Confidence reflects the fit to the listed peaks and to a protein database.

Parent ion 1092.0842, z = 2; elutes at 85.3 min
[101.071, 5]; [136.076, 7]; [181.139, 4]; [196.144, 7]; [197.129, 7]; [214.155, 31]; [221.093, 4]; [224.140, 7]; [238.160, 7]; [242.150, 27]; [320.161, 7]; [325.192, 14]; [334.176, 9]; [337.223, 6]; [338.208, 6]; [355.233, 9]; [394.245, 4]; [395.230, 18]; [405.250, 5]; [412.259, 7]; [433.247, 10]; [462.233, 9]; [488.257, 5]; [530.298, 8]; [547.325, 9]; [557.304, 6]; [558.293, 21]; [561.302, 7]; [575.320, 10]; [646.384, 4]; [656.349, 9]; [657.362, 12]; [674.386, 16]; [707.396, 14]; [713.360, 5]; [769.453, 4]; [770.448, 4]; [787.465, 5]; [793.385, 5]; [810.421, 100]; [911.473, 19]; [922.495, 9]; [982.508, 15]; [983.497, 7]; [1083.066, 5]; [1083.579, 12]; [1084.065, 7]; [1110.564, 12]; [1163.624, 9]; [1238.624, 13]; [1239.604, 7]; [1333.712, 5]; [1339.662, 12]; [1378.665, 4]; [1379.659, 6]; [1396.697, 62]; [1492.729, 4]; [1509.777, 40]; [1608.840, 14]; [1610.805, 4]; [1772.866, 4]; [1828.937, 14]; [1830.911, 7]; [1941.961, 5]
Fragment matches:
181.139	y1
238.160	y2
325.192	y3
488.257	y4
656.349	y6
713.360	y7
810.421	y8
911.473	y9
982.508	y10
1110.564	y11
1238.624	y12
1339.662	y13
1396.697	y14
1509.777	y15
1608.840	y16
1828.937	y18
242.150	b2
355.233	b3
412.259	b4
575.320	b5
674.386	b6
787.465	b7
793.385	y8-NH3
1378.665	y14-H2O
1379.659	y14-NH3
1492.729	y15-NH3
224.140	b2-H2O
337.223	b3-H2O
338.208	b3-NH3
394.245	b4-H2O
395.230	b4-NH3
557.304	b5-H2O
558.293	b5-NH3
657.362	b6-NH3
769.453	b7-H2O
770.448	b7-NH3
101.071	a1
214.155	a2
547.325	a5
1083.066	precursor-H2O 2+
1083.579	precursor-NH3 2+
221.093	int GY
320.161	int GYV
334.176	int IGY
433.247	int IGYV
136.076	imm(Y)
Best candidate: QIIGYVIGTQQATPGPAYSGR[Label:13C(6)]
Confidence: 99%
PTMs: a heavy SILAC label on R21; Elemental formula: C91[13C]6H153N27O30; Explained intensity: 83%; Protein match: Cell adhesion molecule CEACAM5 (CEACAM5, P06731); Position in protein: 78-98; Measured neutral mass: 2182.154 Da

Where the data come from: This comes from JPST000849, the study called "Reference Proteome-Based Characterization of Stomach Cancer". The sample analysed here came from Homo sapiens. The sample: strain: SNU-1; material: cells; health: stomach cancer; fraction: fraction 7. Digested with trypsin. Run on Q Exactive, fragmented with HCD.